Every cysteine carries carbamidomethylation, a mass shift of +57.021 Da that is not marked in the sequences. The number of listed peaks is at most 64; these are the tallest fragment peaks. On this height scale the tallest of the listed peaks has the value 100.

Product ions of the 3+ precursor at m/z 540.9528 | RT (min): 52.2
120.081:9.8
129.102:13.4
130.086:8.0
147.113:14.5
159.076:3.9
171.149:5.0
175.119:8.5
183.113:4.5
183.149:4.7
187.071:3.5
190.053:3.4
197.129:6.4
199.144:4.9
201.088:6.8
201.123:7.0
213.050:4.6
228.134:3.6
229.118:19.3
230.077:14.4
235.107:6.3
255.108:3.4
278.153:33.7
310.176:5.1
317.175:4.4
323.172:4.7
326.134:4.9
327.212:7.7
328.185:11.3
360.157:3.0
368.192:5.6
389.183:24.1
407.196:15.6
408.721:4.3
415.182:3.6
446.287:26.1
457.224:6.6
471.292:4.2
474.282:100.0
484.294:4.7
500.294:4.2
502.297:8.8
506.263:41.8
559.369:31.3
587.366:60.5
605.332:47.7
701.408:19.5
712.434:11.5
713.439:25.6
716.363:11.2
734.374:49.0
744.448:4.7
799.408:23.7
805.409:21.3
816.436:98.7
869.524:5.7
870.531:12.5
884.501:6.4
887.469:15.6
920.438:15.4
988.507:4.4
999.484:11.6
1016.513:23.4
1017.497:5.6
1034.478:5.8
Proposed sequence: RLGFINDAEVVEMK
Confidence in the match: secure
Could also be: none
Modified residues: none | Molecular formula: C71H117N19O22S | Calculated mass: 1619.8341 Da | Error: +1.5 ppm | Share of listed intensity explained: 83% | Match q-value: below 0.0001 | Protein: Helicase C-terminal domain-containing protein (SMACR_04070, A0A8S8ZMF1) | Protein positions: 536-549 | Precursor neutral mass: 1619.837 Da
Peak identities: 474.282 is b4 | 816.436 is b7 | 587.366 is b5 | 734.374 is y6 | 605.332 is y5 | 506.263 is y4 | 278.153 is y2 | 559.369 is a5 | 446.287 is a4 | 389.183 is y3-H2O | 799.408 is b7-NH3 | 1016.513 is b9 | 805.409 is y7 | 701.408 is b6 | 229.118 is internal EV | 887.469 is b8 | 407.196 is y3 | 920.438 is y8 | 147.113 is y1 | 230.077 is internal ND | 129.102 is y1-H2O | 999.484 is b9-NH3 | 328.185 is internal EVV | 716.363 is y6-H2O | 120.081 is imm. F | 130.086 is y1-NH3 | 327.212 is b3 | 201.123 is internal EV-CO | 201.088 is internal AE | 1034.478 is y9 | 310.176 is internal EVV-H2O | 171.149 is internal VV-CO | 199.144 is internal VV | 408.721 is b7^2+ | 159.076 is internal DA-CO | 228.134 is internal IN | 415.182 is internal DAEV | 187.071 is internal DA | 360.157 is internal VEM

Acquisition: Biological source: Sordaria macrospora. Sample conditions: strain: R19027 (wild type); genotype: wild type; genome: PRJNA391581; material: mycelium; time: 7 days; medium: BMM liquid medium; method: trypsin digestion, pH 8. The peptides come from proteins digested with trypsin.